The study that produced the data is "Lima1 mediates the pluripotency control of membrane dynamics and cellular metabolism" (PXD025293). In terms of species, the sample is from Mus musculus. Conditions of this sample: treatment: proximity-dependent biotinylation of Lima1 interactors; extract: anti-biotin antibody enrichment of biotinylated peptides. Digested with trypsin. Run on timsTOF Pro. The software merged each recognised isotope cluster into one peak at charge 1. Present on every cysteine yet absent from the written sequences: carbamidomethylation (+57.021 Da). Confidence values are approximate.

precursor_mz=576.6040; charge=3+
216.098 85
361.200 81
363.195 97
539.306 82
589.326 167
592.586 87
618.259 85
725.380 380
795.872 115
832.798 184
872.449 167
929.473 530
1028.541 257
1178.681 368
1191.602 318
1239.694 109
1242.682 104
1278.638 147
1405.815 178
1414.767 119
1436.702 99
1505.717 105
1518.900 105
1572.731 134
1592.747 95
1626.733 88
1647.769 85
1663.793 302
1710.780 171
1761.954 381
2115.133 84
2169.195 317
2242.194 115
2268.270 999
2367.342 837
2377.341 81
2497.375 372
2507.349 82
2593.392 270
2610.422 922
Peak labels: [(361.200, "y2 +WR"), (725.380, "y6"), (363.195, "y6^2"), (872.449, "y7 +F"), (929.473, "y8 +G"), (1028.541, "y9 +V"), (1191.602, "y10 +Y"), (1278.638, "y11 +S"), (1436.702, "y13 +GT"), (1505.717, "y14-H2O")]
Rank 1: M[Oxidation]GSGTSYVGFHGGLWR 99%
PTMs: oxidation on M1
Chemical formula: C77H110N22O22S
Theoretical neutral mass: 1726.7886 Da
Mass error: +0.9 ppm
Backbone bonds with an ion: 8 of 15
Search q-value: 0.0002
Source protein: E3 ubiquitin-protein ligase RNF213 (Rnf213, E9Q555)
Residues: 3382-3397
Protein's organism: Mus musculus
Residues the ladder does not order: M1-S3, G4-T5, H11-L14, W15-R16